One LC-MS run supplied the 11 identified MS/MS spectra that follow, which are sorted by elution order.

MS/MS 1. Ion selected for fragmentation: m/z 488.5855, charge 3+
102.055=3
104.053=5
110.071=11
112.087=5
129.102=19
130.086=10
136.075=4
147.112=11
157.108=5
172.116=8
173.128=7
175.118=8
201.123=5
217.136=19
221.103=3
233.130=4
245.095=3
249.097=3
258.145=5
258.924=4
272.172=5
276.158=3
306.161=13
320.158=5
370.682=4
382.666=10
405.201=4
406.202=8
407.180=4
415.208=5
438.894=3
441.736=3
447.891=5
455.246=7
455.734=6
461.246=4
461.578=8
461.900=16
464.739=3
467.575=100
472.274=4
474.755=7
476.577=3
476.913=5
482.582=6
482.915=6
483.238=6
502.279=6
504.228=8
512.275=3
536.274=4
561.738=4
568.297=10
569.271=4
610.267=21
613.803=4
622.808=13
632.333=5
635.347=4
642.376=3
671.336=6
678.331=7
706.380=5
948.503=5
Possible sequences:
1) EHRPHTAVLM[Oxidation]EK | 0.90
Bond coverage: 5 of 11
Protein's organism: Homo sapiens
Marked peaks: 147.112 y1 +K | 276.158 y2 +E | 536.274 y4 +LM[Oxidation] | 635.347 y5 +V | 706.380 y6 +A | 415.208 b7²⁺ | 464.739 b8²⁺ +V | 129.102 y1-H2O | 130.086 y1-NH3 | 258.145 y2-H2O | 472.274 y4-CH4SO | 249.097 b2-H2O | 405.201 b3-H2O | 320.158 b5-H2O²⁺ | 370.682 b6-H2O²⁺ | 406.202 b7-H2O²⁺ | 455.734 b8-H2O²⁺ | 512.275 b9-H2O²⁺ | 102.055 a1 | 482.582 p-H2O³⁺ | 482.915 p-NH3³⁺ | 104.053 M immonium | 110.071 H immonium | 112.087 R-NH3 immonium

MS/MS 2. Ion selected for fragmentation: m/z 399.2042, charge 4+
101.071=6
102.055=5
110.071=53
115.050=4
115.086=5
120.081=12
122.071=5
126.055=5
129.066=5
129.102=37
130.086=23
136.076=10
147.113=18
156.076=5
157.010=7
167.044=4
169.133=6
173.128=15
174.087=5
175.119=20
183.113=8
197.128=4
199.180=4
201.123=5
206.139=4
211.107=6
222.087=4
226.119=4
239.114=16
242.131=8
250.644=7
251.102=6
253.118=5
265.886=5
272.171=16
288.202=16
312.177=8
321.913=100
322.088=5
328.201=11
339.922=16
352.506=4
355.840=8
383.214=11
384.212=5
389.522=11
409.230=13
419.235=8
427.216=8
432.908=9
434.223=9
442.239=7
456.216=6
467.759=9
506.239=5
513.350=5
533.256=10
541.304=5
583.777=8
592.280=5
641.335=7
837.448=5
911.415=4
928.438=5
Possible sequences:
1) NSLITHQQTHTGEK | 0.90
Bond coverage: 6 of 13
Protein's organism: Homo sapiens
Marked peaks: 147.113 y1 +K | 434.223 y4 +TGE | 928.438 y8 | 533.256 y9²⁺ +H | 355.840 y9³⁺ | 583.777 y10²⁺ +T | 389.522 y10³⁺ | 427.216 y11³⁺ +I | 129.102 y1-H2O | 130.086 y1-NH3 | 911.415 y8-NH3 | 456.216 y8-NH3²⁺ | 174.087 a2 | 101.071 Q immonium | 102.055 E immonium | 110.071 H immonium

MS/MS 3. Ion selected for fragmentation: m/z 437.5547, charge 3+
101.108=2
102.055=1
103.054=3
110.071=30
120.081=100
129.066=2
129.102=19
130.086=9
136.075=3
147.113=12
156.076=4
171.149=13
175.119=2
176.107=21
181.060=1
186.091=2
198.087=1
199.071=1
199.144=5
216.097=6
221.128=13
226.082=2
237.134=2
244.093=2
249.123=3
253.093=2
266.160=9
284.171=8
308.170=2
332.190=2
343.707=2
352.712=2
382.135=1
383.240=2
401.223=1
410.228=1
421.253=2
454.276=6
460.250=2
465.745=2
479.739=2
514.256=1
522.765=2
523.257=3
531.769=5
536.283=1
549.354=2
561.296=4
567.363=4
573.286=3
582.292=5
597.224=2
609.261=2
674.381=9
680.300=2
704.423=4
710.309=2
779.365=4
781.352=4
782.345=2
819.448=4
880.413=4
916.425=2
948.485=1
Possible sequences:
1) FTNEDHLAVHK | 0.99
Bond coverage: 10 of 10
Marked peaks: 147.113 y1 +K | 284.171 y2 +H | 383.240 y3 +V | 454.276 y4 +A | 567.363 y5 +L | 704.423 y6 +H | 352.712 y6²⁺ | 819.448 y7 +D | 410.228 y7²⁺ | 948.485 y8 +E | 531.769 y9²⁺ +N | 582.292 y10²⁺ +T | 249.123 b2 +FT | 129.102 y1-H2O | 130.086 y1-NH3 | 266.160 y2-H2O | 401.223 y7-H2O²⁺ | 465.745 y8-H2O²⁺ | 522.765 y9-H2O²⁺ | 523.257 y9-NH3²⁺ | 573.286 y10-H2O²⁺ | 221.128 a2 | 198.087 internal-TN-H2O | 216.097 internal-TN | 226.082 internal-NE-H2O | 237.134 internal-VH | 244.093 internal-NE | 253.093 internal-DH | 308.170 internal-AVH | 382.135 internal-EDH | 421.253 internal-HLAV | 101.108 K immonium | 102.055 E immonium | 110.071 H immonium | 120.081 F immonium
Likely interfering peptide: VVLTQANK (2+), giving 199.144 b2 | 332.190 y3 | 460.250 y4 | 561.296 y5 | 674.381 y6

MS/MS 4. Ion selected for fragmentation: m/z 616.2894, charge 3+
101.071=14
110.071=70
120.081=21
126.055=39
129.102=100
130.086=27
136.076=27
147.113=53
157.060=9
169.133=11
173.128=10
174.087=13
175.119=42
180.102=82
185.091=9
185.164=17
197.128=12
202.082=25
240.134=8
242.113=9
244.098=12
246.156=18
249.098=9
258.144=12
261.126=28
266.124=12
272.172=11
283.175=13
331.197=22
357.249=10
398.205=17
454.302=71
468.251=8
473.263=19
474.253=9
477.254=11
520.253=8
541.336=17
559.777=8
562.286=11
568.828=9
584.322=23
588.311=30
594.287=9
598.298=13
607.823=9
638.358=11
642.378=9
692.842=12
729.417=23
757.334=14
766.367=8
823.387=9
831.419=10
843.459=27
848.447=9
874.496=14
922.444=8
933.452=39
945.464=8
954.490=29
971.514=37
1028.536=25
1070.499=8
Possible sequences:
1) NSNFSVQHPSSTSPTEK | 0.90
Bond coverage: 7 of 16
Protein's organism: Homo sapiens
Marked peaks: 147.113 y1 +K | 474.253 y4 +PTE | 933.452 y9 | 1070.499 y10 +H | 692.842 y13²⁺ +SVQ | 766.367 y14²⁺ +F | 823.387 y15²⁺ +N | 202.082 b2 +NS | 129.102 y1-H2O | 130.086 y1-NH3 | 258.144 y2-H2O | 180.102 y3-H2O²⁺ | 174.087 a2 | 101.071 Q immonium | 110.071 H immonium | 120.081 F immonium

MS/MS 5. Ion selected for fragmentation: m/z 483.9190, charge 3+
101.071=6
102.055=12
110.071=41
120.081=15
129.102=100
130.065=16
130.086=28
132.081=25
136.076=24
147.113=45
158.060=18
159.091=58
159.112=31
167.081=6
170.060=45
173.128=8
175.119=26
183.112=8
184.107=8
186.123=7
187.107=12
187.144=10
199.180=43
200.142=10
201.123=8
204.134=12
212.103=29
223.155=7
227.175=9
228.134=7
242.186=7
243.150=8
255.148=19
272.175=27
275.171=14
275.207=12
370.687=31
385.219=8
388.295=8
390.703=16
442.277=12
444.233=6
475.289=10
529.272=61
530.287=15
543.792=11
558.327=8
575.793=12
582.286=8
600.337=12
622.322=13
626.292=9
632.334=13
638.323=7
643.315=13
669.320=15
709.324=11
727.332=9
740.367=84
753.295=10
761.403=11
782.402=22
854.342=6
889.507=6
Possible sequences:
1) WLNM[Oxidation]KDEELKK | 0.99
Bond coverage: 7 of 10
Protein's organism: Homo sapiens
Marked peaks: 147.113 y1 +K | 275.207 y2 +K | 388.295 y3 +L | 761.403 y6 +DEE | 889.507 y7 +K | 575.793 y9²⁺ +NM[Oxidation] | 632.334 y10²⁺ +L | 129.102 y1-H2O | 130.086 y1-NH3 | 543.792 y9-CH4SO²⁺ | 600.337 y10-CH4SO²⁺ | 643.315 b10-H2O²⁺ | 272.175 a2 | 102.055 E immonium | 159.091 W immonium

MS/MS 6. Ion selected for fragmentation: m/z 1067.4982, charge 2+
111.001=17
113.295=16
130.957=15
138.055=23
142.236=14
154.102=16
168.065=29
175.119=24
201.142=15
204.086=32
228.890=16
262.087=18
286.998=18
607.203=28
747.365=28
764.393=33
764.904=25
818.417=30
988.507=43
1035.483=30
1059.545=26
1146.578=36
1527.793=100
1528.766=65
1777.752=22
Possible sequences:
1) SEENM[Oxidation]PGGGLSAGLASANSNVR | 0.90
Bond coverage: 7 of 21
Protein's organism: Homo sapiens
Marked peaks: 175.119 y1 +R | 747.365 y7 | 818.417 y8 +A | 988.507 y10 +GL | 1059.545 y11 +A | 1146.578 y12 +S | 1527.793 y17 | 764.393 y17²⁺ | 607.203 b5 | 262.087 internal-NM[Oxidation]

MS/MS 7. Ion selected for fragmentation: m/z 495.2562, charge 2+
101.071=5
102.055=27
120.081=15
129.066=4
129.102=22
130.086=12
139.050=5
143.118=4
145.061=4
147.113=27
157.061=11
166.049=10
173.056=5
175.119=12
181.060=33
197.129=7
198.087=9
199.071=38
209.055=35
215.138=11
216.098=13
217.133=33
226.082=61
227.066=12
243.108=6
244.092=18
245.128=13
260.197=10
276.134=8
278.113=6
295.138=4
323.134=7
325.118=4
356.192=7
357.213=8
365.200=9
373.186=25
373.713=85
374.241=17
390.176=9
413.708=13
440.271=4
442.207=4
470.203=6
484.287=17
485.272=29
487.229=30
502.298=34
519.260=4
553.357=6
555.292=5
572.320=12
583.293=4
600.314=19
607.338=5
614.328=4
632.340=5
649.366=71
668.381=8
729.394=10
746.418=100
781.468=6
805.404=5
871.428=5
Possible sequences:
1) ENPFQNLK | 0.99
Bond coverage: 6 of 7
Protein's organism: Homo sapiens
Marked peaks: 147.113 y1 +K | 260.197 y2 +L | 374.241 y3 +N | 502.298 y4 +Q | 649.366 y5 +F | 746.418 y6 +P | 373.713 y6²⁺ | 244.092 b2 +EN | 129.102 y1-H2O | 130.086 y1-NH3 | 357.213 y3-NH3 | 484.287 y4-H2O | 485.272 y4-NH3 | 632.340 y5-NH3 | 729.394 y6-NH3 | 365.200 y6-NH3²⁺ | 226.082 b2-H2O | 227.066 b2-NH3 | 323.134 b3-H2O | 470.203 b4-H2O | 102.055 a1 | 216.098 a2 | 217.133 internal-PF-CO | 243.108 internal-QN | 245.128 internal-PF | 276.134 internal-FQ | 356.192 internal-QNL | 373.186 internal-PFQ | 390.176 internal-FQN | 487.229 internal-NPFQ | 600.314 internal-PFQNL | 101.071 Q immonium | 120.081 F immonium
Likely interfering peptide: ELLDTELDLHKR (3+), giving 175.119 y1 | 440.271 y3 | 553.357 y4 | 668.381 y5 | 781.468 y6

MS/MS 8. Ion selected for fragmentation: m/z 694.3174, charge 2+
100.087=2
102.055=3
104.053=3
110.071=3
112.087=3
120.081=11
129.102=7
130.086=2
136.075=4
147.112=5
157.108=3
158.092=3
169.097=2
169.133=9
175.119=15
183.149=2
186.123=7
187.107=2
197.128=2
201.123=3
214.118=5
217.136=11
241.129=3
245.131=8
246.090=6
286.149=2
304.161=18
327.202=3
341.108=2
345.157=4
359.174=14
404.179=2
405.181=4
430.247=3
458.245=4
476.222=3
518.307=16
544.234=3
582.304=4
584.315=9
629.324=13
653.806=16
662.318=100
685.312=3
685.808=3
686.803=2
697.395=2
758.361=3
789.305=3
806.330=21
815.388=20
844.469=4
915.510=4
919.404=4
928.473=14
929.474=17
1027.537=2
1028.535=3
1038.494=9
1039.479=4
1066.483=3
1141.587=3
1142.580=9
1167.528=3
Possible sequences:
1) REEEFDLFM[Oxidation]R | 0.99
Bond coverage: 6 of 9
Protein's organism: Homo sapiens
Marked peaks: 175.119 y1 +R | 582.304 y4 +LFM[Oxidation] | 286.149 b2 +RE | 544.234 b4 +EE | 806.330 b6 +FD | 919.404 b7 +L | 1066.483 b8 +F | 157.108 y1-H2O | 158.092 y1-NH3 | 518.307 y4-CH4SO | 1167.528 y9-CH4SO | 789.305 b6-NH3 | 662.318 p-CH4SO²⁺ | 685.312 p-H2O²⁺ | 685.808 p-NH3²⁺ | 102.055 E immonium | 104.053 M immonium | 112.087 R-NH3 immonium | 120.081 F immonium
Likely interfering peptide: IMNVIGEPIDER (2+), giving 245.131 b2 | 304.161 y2 | 359.174 b3 | 458.245 b4 | 629.324 y5 | 758.361 y6 | 815.388 y7 | 928.473 y8 | 1027.537 y9 | 1141.587 y10

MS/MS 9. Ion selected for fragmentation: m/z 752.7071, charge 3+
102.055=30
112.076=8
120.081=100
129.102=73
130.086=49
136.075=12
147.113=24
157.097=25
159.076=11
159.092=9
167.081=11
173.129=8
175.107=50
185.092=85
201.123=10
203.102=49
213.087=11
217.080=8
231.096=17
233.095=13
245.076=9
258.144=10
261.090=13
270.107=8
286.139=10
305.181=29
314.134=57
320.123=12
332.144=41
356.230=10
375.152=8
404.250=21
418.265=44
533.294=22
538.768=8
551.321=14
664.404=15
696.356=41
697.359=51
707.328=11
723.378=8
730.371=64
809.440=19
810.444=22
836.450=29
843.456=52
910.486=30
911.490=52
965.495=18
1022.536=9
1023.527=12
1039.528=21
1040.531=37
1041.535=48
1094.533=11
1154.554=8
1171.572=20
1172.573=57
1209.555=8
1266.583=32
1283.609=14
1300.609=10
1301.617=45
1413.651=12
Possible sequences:
1) KVQSTADIFGDEEGDLFKEK | 0.99
Bond coverage: 12 of 19
Marked peaks: 147.113 y1 +K | 404.250 y3 +KE | 551.321 y4 +F | 664.404 y5 +L | 836.450 y7 +GD | 965.495 y8 +E | 1094.533 y9 +E | 1209.555 y10 +D | 1266.583 y11 +G | 1413.651 y12 +F | 707.328 y12²⁺ | 356.230 b3 +KVQ | 730.371 b7 | 843.456 b8 +I | 129.102 y1-H2O | 130.086 y1-NH3 | 258.144 y2-H2O | 538.768 y9-H2O²⁺ | 286.139 internal-GDL | 320.123 internal-FGD | 375.152 internal-STAD | 102.055 E immonium | 120.081 F immonium
Likely interfering peptide: TTEMETIYDLGTK (2+), giving 203.102 b2 | 305.181 y3 | 332.144 b3 | 418.265 y4 | 533.294 y5 | 696.356 y6 | 809.440 y7 | 910.486 y8 | 1039.528 y9

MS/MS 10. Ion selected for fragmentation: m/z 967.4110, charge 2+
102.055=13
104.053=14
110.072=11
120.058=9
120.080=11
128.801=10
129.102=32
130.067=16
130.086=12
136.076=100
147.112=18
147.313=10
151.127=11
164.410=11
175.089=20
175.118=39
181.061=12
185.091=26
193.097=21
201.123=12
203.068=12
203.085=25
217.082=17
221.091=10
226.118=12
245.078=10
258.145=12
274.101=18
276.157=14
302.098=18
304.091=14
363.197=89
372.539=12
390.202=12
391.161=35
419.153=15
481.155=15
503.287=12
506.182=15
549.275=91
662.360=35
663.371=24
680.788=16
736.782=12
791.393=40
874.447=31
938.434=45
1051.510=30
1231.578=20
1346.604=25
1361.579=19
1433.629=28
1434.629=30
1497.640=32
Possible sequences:
1) ESGYSDDEIM[Oxidation]ELWSTR | 0.99
Bond coverage: 10 of 15
Protein's organism: Homo sapiens
Marked peaks: 175.118 y1 +R | 363.197 y3 +ST | 549.275 y4 +W | 662.360 y5 +L | 791.393 y6 +E | 938.434 y7 +M[Oxidation] | 1051.510 y8 +I | 1497.640 y12 | 217.082 b2 +ES | 274.101 b3 +G | 419.153 b4-H2O | 506.182 b5-H2O | 102.055 a1 | 193.097 internal-GY-CO | 221.091 internal-GY | 245.078 internal-DE | 481.155 internal-YSDD | 104.053 M immonium | 136.076 Y immonium

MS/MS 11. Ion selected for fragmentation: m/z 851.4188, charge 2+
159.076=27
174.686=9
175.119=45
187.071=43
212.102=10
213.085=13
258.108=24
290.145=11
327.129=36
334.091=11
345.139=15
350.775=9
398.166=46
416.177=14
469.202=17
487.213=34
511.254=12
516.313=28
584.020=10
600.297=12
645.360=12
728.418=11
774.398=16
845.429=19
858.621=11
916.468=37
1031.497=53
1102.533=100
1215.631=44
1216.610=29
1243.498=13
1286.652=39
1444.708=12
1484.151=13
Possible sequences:
1) DAASAALADAAEELLDR | 0.99
Bond coverage: 14 of 16
Protein's organism: Homo sapiens
Marked peaks: 175.119 y1 +R | 290.145 y2 +D | 516.313 y4 +LL | 645.360 y5 +E | 774.398 y6 +E | 845.429 y7 +A | 916.468 y8 +A | 1031.497 y9 +D | 1102.533 y10 +A | 1286.652 y12 +AL | 187.071 b2 +DA | 258.108 b3 +A | 345.139 b4 +S | 416.177 b5 +A | 487.213 b6 +A | 600.297 b7 +L | 327.129 b4-H2O | 398.166 b5-H2O | 469.202 b6-H2O | 159.076 a2

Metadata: Source species: Homo sapiens. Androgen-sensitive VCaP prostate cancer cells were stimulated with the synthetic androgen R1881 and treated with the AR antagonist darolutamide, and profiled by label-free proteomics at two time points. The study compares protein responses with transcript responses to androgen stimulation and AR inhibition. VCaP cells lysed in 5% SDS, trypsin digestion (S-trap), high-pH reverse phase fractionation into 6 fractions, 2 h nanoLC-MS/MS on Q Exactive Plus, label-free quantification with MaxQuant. Sample conditions: strain: VCaP; material: prostate cancer cell line. Proteolytic enzyme: trypsin. Peptides were fragmented with HCD and the spectra were recorded on Q Exactive Plus.